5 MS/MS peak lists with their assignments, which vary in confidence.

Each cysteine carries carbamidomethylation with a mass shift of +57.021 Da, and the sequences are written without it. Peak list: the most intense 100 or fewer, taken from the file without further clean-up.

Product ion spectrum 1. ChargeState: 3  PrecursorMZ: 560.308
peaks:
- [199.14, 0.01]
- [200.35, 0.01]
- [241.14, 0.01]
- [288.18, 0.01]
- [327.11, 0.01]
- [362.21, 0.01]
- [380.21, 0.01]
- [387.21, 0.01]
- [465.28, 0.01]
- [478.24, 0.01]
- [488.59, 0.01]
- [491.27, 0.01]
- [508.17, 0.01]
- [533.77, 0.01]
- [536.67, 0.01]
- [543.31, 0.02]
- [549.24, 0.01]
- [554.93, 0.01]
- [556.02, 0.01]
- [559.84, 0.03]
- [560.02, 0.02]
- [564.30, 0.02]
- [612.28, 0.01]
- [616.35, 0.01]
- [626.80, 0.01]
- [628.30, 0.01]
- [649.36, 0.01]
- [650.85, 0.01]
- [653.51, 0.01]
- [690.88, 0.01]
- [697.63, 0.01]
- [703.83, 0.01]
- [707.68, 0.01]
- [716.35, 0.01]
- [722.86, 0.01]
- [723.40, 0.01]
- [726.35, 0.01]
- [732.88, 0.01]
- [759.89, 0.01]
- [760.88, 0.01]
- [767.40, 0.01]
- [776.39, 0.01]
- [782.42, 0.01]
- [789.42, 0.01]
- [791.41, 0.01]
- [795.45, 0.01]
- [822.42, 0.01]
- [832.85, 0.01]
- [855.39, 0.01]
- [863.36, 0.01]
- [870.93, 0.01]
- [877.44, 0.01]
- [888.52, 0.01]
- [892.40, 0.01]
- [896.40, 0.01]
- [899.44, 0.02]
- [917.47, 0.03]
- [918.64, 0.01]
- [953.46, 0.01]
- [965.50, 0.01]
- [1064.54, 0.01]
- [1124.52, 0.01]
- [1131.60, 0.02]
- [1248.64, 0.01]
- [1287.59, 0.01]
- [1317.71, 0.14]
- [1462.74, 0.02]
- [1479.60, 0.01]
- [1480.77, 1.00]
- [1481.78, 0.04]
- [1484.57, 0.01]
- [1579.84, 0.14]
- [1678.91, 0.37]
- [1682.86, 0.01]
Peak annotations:
| m/z | ion |
|---|---|
| 789.42 | y7 |
| 917.47 | y8 |
| 1131.60 | y9 |
| 1317.71 | y11 |
| 1480.77 | y12 |
| 1579.84 | y13 |
| 199.14 | b2 |
| 362.21 | b3 |
| 1462.74 | y12-H2O |
| 1678.91 | parent |
| 1481.78 | y12 13C |
Best hit: VVYSVK[hydroxyisobutyryl]QNADDVKK
Est. probability: 0.35
Close rivals: none of these, 0.65

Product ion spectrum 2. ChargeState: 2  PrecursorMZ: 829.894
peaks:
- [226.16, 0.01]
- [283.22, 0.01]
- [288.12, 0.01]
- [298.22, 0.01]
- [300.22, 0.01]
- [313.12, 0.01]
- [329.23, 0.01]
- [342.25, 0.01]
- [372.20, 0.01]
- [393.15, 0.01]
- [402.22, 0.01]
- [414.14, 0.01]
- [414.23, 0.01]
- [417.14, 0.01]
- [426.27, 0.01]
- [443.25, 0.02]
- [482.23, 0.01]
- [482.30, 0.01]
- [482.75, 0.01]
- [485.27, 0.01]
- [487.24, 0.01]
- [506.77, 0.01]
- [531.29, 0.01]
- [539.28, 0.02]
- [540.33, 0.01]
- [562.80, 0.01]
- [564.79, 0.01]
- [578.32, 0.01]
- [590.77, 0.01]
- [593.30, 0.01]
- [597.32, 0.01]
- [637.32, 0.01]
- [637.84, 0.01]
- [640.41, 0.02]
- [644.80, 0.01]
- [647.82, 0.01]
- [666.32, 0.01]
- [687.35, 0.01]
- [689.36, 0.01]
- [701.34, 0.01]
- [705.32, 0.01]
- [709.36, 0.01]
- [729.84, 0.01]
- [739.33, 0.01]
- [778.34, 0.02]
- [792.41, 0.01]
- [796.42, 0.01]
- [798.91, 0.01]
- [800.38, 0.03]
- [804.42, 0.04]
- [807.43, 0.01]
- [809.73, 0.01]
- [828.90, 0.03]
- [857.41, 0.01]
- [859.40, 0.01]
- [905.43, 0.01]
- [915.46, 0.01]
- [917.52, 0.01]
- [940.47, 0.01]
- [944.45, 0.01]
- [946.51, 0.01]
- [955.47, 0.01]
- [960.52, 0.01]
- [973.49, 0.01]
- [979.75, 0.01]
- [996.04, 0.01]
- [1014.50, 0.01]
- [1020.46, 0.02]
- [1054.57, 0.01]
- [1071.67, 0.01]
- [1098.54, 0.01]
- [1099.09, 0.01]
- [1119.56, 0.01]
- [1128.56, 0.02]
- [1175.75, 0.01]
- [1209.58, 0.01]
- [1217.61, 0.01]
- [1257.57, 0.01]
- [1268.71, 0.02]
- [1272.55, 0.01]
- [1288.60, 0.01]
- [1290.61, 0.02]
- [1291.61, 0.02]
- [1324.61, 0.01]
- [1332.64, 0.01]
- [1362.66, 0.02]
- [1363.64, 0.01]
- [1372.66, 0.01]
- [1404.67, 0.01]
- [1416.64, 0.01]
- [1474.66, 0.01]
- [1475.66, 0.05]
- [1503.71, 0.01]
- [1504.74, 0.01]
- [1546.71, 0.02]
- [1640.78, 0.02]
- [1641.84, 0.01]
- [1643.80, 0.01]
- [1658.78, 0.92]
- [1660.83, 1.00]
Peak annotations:
| m/z | ion |
|---|---|
| 402.22 | y3 |
| 539.28 | y4 |
| 800.38 | y6 |
| 1014.50 | y7 |
| 1128.56 | y9 |
| 564.79 | y9^2+ |
| 1288.60 | y10 |
| 644.80 | y10^2+ |
| 1474.66 | y12 |
| 859.40 | b8 |
| 1257.57 | b11 |
| 1503.71 | b13 |
| 1658.78 | parent |
Best hit: LAGECGGK[hydroxyisobutyryl]NFHFVH
Est. probability: 0.40
Close rivals: none of these, 0.60

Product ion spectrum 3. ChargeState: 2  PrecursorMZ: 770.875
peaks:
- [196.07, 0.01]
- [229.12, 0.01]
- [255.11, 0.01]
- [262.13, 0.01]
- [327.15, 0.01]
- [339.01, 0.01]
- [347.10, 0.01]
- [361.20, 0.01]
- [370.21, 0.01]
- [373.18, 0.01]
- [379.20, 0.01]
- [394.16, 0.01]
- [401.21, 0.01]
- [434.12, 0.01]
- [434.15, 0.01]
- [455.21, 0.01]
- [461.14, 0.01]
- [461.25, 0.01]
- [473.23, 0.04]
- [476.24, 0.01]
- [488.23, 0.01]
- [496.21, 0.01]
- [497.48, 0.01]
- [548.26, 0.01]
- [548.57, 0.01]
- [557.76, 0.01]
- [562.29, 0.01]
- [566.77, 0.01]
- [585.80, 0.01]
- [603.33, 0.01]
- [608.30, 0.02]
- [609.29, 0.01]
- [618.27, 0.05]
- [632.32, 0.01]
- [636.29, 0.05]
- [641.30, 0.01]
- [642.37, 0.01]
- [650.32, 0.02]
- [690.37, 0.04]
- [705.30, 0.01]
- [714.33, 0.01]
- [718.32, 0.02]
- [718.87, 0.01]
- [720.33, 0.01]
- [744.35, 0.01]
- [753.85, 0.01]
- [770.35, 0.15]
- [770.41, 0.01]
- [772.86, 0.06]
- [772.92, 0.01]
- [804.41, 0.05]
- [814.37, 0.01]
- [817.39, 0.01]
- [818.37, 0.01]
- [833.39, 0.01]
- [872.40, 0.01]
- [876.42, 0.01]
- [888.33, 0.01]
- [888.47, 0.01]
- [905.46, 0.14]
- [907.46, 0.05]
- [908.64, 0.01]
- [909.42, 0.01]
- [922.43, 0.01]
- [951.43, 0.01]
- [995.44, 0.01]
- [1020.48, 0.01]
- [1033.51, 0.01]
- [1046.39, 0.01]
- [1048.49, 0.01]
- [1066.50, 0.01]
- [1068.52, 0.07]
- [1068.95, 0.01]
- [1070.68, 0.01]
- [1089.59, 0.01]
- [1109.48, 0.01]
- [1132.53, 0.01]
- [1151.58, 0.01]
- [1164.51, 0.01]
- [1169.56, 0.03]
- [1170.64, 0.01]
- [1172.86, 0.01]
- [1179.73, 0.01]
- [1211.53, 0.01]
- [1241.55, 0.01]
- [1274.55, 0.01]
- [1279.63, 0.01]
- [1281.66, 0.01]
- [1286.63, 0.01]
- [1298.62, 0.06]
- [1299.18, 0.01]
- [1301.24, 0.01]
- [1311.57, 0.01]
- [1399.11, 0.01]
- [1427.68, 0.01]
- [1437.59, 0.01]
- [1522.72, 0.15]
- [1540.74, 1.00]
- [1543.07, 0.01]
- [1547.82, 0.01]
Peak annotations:
| m/z | ion |
|---|---|
| 361.20 | y3 |
| 476.24 | y4 |
| 690.37 | y5 |
| 804.41 | y6 |
| 905.46 | y7 |
| 1068.52 | y8 |
| 1169.56 | y9 |
| 1298.62 | y10 |
| 1427.68 | y11 |
| 714.33 | y11^2+ |
| 473.23 | b4 |
| 636.29 | b5 |
| 1279.63 | b10 |
| 1151.58 | y9-H2O |
| 641.30 | y10-NH3^2+ |
| 455.21 | b4-H2O |
| 618.27 | b5-H2O |
| 833.39 | b7-H2O |
| 1048.49 | b8-NH3 |
| 608.30 | a5 |
| 1540.74 | parent |
| 394.16 | int(ETY) |
Best hit: LEETYTNK[hydroxyisobutyryl]DVDK
Est. probability: 0.85
Close rivals: none of these, 0.15
Order taken from the database: D11-K12

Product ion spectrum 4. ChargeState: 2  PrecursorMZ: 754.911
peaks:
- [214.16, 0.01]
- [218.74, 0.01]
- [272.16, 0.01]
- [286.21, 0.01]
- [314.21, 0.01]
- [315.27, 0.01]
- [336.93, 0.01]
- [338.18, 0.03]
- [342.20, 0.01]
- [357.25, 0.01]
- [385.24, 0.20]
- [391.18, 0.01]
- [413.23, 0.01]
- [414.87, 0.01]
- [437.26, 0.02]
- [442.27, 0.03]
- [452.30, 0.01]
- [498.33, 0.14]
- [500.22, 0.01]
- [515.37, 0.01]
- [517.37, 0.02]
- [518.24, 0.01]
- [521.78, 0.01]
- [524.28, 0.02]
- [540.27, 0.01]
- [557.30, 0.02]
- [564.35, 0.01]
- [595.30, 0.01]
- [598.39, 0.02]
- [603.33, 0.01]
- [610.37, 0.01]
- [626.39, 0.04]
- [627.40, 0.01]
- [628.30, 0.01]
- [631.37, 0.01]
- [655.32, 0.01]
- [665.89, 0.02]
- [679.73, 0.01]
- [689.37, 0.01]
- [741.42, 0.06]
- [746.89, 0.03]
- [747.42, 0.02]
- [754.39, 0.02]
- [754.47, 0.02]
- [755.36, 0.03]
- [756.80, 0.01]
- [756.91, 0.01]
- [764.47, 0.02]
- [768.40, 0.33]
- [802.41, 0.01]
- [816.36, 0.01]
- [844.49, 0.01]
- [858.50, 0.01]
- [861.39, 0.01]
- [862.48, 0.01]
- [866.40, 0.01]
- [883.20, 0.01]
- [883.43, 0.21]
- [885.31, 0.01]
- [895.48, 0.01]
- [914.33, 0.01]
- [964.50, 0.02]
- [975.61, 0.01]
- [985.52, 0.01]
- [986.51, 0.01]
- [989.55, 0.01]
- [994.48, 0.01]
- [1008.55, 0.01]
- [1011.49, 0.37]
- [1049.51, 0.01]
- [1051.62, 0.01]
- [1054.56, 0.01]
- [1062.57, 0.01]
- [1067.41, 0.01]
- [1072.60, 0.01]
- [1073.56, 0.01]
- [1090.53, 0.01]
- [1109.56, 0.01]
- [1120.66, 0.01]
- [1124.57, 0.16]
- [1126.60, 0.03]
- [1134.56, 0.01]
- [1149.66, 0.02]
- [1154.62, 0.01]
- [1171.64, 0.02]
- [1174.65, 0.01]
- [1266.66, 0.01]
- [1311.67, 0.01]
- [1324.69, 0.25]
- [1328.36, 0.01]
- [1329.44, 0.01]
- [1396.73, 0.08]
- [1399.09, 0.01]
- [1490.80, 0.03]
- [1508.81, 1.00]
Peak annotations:
| m/z | ion |
|---|---|
| 338.18 | y2 |
| 524.28 | y4 |
| 768.40 | y6 |
| 883.43 | y7 |
| 1011.49 | y8 |
| 1124.57 | y9 |
| 1324.69 | y10 |
| 385.24 | b3 |
| 498.33 | b4 |
| 626.39 | b5 |
| 741.42 | b6 |
| 1171.64 | b10 |
| 866.40 | y7-NH3 |
| 1054.56 | b9-H2O |
| 1154.62 | b10-NH3 |
| 357.25 | a3 |
| 598.39 | a5 |
| 1508.81 | parent |
| 272.16 | int(AK[Lactyl]) |
| 442.27 | int(K[Lactyl]LQ) |
| 557.30 | int(K[Lactyl]LQD) |
Best hit: LAK[Lactyl]LQDPFSVYR
Est. probability: 0.75
Close rivals: none of these, 0.25

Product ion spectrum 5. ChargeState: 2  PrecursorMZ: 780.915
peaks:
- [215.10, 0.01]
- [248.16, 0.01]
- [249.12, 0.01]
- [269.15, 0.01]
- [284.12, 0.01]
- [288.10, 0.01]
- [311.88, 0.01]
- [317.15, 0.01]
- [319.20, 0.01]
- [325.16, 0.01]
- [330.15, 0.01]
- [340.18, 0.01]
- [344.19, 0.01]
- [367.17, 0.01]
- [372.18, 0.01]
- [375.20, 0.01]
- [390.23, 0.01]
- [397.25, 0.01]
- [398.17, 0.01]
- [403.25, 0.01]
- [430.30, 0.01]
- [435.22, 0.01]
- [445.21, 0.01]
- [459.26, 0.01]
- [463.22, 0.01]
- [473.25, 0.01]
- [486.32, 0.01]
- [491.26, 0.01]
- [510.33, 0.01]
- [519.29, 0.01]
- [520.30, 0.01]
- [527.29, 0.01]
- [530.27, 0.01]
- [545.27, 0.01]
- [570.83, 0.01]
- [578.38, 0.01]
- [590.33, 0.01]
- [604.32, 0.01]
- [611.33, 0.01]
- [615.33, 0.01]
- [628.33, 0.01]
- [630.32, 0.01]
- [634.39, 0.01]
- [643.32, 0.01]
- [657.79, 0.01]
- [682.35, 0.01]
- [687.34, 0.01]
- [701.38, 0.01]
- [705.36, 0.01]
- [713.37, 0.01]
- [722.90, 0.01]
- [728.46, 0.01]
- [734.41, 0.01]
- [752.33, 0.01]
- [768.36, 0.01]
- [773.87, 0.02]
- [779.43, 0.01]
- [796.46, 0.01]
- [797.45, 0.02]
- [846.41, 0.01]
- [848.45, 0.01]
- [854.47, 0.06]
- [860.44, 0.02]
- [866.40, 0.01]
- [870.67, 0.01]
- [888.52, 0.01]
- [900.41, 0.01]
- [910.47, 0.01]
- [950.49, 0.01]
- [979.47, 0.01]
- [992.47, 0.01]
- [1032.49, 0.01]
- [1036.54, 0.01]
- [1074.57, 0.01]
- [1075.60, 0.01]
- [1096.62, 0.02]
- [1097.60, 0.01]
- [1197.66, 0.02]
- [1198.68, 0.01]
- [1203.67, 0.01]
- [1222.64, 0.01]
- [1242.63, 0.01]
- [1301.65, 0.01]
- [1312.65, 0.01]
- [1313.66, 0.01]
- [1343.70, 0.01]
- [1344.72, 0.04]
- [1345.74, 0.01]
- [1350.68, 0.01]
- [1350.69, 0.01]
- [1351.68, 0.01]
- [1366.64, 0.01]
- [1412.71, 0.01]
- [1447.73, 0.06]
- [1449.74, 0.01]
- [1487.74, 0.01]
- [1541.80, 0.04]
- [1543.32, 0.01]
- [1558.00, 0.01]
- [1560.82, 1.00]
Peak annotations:
| m/z | ion |
|---|---|
| 248.16 | y2 |
| 319.20 | y3 |
| 390.23 | y4 |
| 527.29 | y5 |
| 713.37 | y6 |
| 860.44 | y7 |
| 1074.57 | y8 |
| 611.33 | y9^2+ |
| 1350.68 | y10 |
| 1447.73 | y11 |
| 340.18 | b3 |
| 701.38 | b5 |
| 848.45 | b6 |
| 1242.63 | b9 |
| 1560.82 | parent |
| 1351.68 | y10 13C |
Best hit: LPEFK[hydroxyisobutyryl]FWHAATK
Est. probability: 0.40
Close rivals: none of these, 0.60

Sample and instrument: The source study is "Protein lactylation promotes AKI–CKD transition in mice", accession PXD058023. The sample was taken from Mus musculus. Peptides were generated by digestion with trypsin. Instrument of acquisition: timsTOF Pro. Multiply charged fragments may be listed at their singly charged m/z, since the data were charge-deconvoluted.